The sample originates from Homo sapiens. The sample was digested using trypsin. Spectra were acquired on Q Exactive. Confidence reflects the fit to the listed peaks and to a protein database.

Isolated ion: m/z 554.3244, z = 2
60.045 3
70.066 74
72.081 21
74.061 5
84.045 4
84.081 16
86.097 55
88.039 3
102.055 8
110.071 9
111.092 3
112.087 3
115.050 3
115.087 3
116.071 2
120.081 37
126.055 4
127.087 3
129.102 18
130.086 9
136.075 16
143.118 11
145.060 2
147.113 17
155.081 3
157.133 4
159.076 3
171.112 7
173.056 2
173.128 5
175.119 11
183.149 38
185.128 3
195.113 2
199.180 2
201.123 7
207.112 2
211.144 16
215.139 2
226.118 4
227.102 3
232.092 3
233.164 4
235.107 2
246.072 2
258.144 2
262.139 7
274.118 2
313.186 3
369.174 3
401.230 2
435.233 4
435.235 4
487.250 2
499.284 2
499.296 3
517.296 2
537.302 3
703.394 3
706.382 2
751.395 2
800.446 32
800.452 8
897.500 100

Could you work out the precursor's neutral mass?
1106.634 Da = 2 × (m/z − 1.00728).

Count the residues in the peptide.
The peptide has 11 residues.

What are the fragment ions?
147.11 [y1] | 262.14 [y2] | 517.30 [y5] | 703.39 [y7] | 800.45 [y8] | 897.50 [y9] | 211.14 [b2] | 129.10 [y1-H2O] | 130.09 [y1-NH3] | 499.28 [y5-H2O] | 183.15 [a2] | 195.11 [internal PP] | 537.30 [internal PPSVGV] | 60.05 [imm S] | 70.07 [imm P] | 72.08 [imm V] | 84.08 [imm K-NH3] | 86.10 [imm L/I] | 88.04 [imm D]

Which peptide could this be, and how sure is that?
PLPPSVGVVDK
Confidence: 0.99

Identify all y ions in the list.
y1, y2, y5, y7, y8 and y9.